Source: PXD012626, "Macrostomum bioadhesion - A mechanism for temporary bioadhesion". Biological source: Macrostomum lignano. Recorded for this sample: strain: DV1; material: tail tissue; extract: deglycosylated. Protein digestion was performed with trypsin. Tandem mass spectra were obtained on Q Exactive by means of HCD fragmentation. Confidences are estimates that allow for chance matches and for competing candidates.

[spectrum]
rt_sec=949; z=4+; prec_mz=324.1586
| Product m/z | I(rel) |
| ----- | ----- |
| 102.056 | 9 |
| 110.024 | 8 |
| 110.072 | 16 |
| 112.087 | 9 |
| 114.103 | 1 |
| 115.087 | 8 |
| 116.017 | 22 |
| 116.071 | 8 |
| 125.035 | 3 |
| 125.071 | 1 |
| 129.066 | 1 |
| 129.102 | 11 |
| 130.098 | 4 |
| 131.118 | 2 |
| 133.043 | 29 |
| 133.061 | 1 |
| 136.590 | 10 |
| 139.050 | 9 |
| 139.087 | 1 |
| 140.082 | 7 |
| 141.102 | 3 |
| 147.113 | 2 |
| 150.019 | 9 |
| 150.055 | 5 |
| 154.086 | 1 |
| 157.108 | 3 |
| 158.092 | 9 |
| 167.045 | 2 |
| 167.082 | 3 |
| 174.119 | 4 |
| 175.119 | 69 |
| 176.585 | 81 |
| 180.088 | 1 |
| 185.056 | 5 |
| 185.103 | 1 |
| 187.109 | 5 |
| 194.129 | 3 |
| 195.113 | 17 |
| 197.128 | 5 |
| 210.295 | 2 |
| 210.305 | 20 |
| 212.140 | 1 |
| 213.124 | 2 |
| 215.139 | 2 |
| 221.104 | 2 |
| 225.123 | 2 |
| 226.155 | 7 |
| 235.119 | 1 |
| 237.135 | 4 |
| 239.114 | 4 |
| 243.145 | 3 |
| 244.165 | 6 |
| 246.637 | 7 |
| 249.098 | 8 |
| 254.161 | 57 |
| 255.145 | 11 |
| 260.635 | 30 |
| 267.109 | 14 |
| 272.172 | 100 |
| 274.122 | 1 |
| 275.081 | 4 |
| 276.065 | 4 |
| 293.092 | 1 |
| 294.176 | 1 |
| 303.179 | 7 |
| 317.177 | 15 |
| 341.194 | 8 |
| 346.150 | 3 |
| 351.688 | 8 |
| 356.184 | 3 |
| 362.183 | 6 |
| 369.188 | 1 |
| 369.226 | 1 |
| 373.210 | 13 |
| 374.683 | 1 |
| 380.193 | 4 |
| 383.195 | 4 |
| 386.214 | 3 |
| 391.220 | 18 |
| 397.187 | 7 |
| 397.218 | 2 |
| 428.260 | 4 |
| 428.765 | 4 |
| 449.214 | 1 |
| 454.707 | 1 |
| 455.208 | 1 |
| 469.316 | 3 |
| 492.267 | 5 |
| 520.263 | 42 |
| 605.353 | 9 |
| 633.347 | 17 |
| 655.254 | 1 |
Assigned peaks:
272.172 → y2
175.119 → y1
254.161 → b2
520.263 → b4
260.635 → b4^2+
133.043 → imm. C(cam)
391.220 → b3
633.347 → b5
110.072 → imm. H
317.177 → b5^2+
267.109 → int HE
373.210 → b3-H2O
255.145 → y2-NH3
136.590 → y2^2+
158.092 → y1-NH3
112.087 → imm. R-NH3
102.056 → imm. E
605.353 → a5
249.098 → int HE-H2O
362.183 → int HEL-H2O
187.109 → b3-H2O^2+
492.267 → a4
237.135 → b2-NH3
276.065 → int C[Carbamidomethyl]D
380.193 → int HEL
239.114 → int HE-CO
157.108 → y1-H2O
386.214 → y3
235.119 → int PH
369.188 → y3-NH3
455.208 → b7^2+ isotope
454.707 → b7^2+
274.122 → int LC[Carbamidomethyl]
Ranked matches: {"RPHELC[Carbamidomethyl]DNPR": "almost certain, 99%"}
PTMs: carbamidomethylation on C6
Calculated mass: 1292.6044 Da
Precursor mass error: +0.7 ppm
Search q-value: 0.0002
Observed mass: 1292.605 Da